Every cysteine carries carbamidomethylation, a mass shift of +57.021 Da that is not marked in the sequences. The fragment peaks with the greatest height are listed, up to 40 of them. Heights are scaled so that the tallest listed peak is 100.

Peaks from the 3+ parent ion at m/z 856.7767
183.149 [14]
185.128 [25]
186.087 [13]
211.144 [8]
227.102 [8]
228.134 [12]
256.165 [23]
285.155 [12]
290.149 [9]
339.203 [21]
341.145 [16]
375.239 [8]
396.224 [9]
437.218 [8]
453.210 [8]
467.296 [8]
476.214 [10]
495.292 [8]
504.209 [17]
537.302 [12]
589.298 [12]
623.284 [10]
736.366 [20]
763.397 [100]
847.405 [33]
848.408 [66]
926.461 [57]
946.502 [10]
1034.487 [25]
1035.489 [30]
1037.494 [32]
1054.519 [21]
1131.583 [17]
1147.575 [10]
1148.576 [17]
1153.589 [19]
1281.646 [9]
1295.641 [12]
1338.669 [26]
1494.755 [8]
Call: IAAFFGEPIQGVGGAVQYPENYLK
Certainty: 99%
Modified residues: none; Formula: C121H178N28O34; Bonds covered: 13 of 23; Taxon: Dicentrarchus labrax; Stretches of unproven order: I1-A2, F4-E7, P8-I9, G14-A15, P19-E20, N21-K24
Labelled peaks: [(537.30, "y4+"), (763.40, "y6+"), (926.46, "y7+"), (1054.52, "y8+"), (1153.59, "y9+"), (1281.65, "y11+"), (1338.67, "y12+"), (1494.76, "y14+"), (185.13, "b2+"), (256.17, "b3+"), (736.37, "b7+"), (946.50, "b9+"), (1131.58, "b11+"), (1037.49, "y8-NH3+"), (1148.58, "y21-NH3++"), (183.15, "PI-CO internal"), (186.09, "QG internal"), (211.14, "PI internal"), (227.10, "EP internal"), (228.13, "VQ internal"), (285.16, "QGV internal"), (290.15, "AAF internal"), (339.20, "PIQ internal"), (341.15, "PEN internal"), (396.22, "PIQG internal"), (437.22, "AAFF internal"), (495.29, "PIQGV internal"), (504.21, "YPEN internal")]

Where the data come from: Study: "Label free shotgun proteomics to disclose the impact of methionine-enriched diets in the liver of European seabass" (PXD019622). This sample is of Dicentrarchus labrax origin. European seabass juveniles were fed plant-based diets with four dietary methionine levels (0.77%, 1%, 1.36% and 1.66% w/w; 1% is the reference diet) for 85 days in triplicate tanks. Liver proteomes of three fish per tank (nine per diet) were compared by label-free shotgun proteomics to assess the hepatic response to methionine supplementation. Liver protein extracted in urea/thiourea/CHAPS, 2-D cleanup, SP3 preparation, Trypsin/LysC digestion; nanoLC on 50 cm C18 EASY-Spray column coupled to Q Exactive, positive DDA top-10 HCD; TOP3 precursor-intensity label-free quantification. The sample: material: liver; time: 85 days of feeding. The digesting enzyme was trypsin. The spectra were recorded on Q Exactive.